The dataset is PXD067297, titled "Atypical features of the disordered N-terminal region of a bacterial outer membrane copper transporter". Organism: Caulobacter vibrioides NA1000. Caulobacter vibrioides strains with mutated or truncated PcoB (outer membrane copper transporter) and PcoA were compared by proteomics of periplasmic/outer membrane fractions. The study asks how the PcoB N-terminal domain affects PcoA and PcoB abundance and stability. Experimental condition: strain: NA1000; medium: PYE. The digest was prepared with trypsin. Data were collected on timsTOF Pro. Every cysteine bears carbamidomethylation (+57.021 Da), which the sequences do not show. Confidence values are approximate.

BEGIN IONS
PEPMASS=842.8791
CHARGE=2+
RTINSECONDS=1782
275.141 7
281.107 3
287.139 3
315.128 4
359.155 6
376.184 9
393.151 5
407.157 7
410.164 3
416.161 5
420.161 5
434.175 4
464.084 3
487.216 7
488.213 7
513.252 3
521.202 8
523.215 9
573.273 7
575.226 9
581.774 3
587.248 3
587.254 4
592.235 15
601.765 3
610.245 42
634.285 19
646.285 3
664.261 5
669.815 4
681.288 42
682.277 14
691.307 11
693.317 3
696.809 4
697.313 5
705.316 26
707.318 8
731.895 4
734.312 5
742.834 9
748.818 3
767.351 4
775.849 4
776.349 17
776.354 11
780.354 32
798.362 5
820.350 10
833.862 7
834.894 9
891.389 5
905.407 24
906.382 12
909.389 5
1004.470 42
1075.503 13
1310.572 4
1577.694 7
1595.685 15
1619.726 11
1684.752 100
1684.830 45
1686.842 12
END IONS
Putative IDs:
  KQDDFAAEVASM(+15.99)TGQA: 0.99
Modified residues: oxidation on M12; Formula: C69H109N19O28S; Precursor error: +1.6 ppm; Share of listed intensity explained: 64%; Cleavages seen: 11 of 15; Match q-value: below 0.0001; Protein: Elongation factor Ts (tsf, B8GWS2); Species: Caulobacter vibrioides; Observed mass: 1683.744 Da
Explained peaks: y4 = 376.184, y5 = 523.215, y6 = 610.245, y7 = 681.288, y8 = 780.354, y9 = 909.389, b4 = 487.216, b5 = 634.285, b6 = 705.316, b7 = 776.354, b8 = 905.407, b9 = 1004.470, b10 = 1075.503, b11^2+ = 581.774, b14^2+ = 734.312, b15 = 1595.685, b15^2+ = 798.362, y4-17 = 359.155, y6-18 = 592.235, y7-17 = 664.261, y9-18 = 891.389, b12-18^2+ = 646.285, b13-18^2+ = 696.809, b13-17^2+ = 697.313, b15-18 = 1577.694, precursor-18^2+ = 833.862, precursor = 1684.752, internal-ASM(+15.99)T = 407.157